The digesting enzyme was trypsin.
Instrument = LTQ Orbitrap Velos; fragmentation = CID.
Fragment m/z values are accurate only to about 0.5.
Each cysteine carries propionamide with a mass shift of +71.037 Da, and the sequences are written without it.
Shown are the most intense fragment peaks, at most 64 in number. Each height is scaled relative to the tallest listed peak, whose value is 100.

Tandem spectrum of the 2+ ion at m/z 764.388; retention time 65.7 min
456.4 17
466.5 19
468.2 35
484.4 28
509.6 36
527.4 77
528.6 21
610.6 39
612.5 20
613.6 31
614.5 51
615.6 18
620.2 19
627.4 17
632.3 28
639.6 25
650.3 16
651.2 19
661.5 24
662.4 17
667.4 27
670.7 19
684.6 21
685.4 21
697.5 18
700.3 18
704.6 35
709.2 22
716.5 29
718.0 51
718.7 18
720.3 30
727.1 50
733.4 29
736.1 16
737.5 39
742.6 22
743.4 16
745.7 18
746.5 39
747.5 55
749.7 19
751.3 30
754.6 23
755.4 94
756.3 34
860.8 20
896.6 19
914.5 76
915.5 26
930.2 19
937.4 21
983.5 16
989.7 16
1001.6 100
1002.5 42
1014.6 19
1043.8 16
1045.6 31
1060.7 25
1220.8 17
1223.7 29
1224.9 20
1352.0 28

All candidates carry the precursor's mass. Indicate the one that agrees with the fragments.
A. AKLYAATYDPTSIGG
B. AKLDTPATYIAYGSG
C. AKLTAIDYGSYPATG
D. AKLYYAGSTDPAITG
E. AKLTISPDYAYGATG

The answer is E, AKLTISPDYAYGATG. Series b and y, matched ions: 1 for A, 2 for B, 4 for C, 4 for D and 11 for E.

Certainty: 99%
Annotation: y5 (468.2), y9 (914.5), y10 +S (1001.6), b5 (527.4), b6 +S (614.5), b9 +PDY (989.7), b10 +A (1060.7), b11 +Y (1223.7), b14^2+ +GAT (727.1), y10-18 (983.5), prec-18^2+ (755.4), b5 iso1 (528.6), b6 iso1 (615.6), y9 iso1 (915.5), y10 iso1 (1002.5), b11 iso1 (1224.9)